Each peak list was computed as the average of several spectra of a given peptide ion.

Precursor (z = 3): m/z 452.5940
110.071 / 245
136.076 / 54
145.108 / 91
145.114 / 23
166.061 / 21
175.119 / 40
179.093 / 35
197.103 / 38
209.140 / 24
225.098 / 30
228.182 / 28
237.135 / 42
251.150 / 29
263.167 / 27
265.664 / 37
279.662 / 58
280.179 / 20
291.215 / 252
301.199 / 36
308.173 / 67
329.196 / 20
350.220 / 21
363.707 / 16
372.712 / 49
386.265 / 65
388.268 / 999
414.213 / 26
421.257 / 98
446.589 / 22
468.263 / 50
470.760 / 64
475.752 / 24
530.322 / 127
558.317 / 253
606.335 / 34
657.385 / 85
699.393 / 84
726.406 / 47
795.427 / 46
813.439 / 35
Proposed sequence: [iTRAQ4plex]-YIHVSSHPK[iTRAQ4plex]
Reliability: 0.99
Mods: an iTRAQ 4-plex tag on the N-terminus and an iTRAQ 4-plex tag on K9 | Formula: C57[13C]6H98N16[15N]2O15 | Theoretical neutral mass: 1354.7601 Da | Bonds covered: 8 of 8
Assignments:
  110.071 imm(H)
  136.076 imm(Y)
  145.108 cleaved tag
  197.103 int. SH-CO
  209.140 int. HV-CO
  225.098 int. SH
  237.135 int. HV
  251.150 int. IH
  263.167 y3^2
  279.662 b3^2
  280.179 a1
  291.215 y1
  308.173 b1
  329.196 b4^2
  350.220 int. IHV
  363.707 b5-H2O^2
  372.712 b5^2
  388.268 y2
  421.257 b2
  446.589 prec-H2O^3
  468.263 y7^2
  475.752 b7-H2O^2
  530.322 a3
  558.317 b3
  657.385 b4
  699.393 y5
  726.406 b5-H2O
  813.439 b6-H2O

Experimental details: Biological source: Plasmodium falciparum. Ions fragmented via HCD.